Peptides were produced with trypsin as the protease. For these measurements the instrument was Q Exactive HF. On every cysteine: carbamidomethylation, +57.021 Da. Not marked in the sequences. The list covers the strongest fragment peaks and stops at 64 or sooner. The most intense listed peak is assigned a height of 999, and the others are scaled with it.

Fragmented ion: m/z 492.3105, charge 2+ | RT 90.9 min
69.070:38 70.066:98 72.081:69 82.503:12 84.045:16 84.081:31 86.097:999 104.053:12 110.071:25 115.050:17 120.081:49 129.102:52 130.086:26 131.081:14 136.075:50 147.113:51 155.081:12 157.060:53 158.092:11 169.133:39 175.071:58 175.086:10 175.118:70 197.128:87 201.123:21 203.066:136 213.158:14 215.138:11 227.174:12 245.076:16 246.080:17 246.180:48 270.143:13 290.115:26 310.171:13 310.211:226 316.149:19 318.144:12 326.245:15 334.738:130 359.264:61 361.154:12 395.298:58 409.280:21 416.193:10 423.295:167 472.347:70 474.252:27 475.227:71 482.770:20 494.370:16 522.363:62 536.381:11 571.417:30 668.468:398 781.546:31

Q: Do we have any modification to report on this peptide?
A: None to report.

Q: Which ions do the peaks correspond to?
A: y1+ 147.113; y2+ 246.180; y3+ 359.264; y4+ 472.347; y5+ 571.417; y6+ 668.468; y6++ 334.738; y7+ 781.546; b2+ 203.066; b3+ 316.149; y1-H2O+ 129.102; y1-NH3+ 130.086; a2+ 175.071; internal PV-CO 169.133; internal PV 197.128; internal VL 213.158; internal LI 227.174; internal IPV 310.211; internal VLI 326.245; internal IPVL 423.295; internal PVLIV 522.363; imm P 70.066; imm V 72.081; imm K-NH3 84.081; imm L/I 86.097

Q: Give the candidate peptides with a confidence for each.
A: SDIPVLIVK
How sure: very high
Other candidates: none found

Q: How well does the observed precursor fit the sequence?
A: The mass error is +0.2 ppm, as the calculated m/z is 492.3104.

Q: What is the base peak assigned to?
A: Peak m/z 86.097 -> imm L/I: the immonium ion of leucine or isoleucine.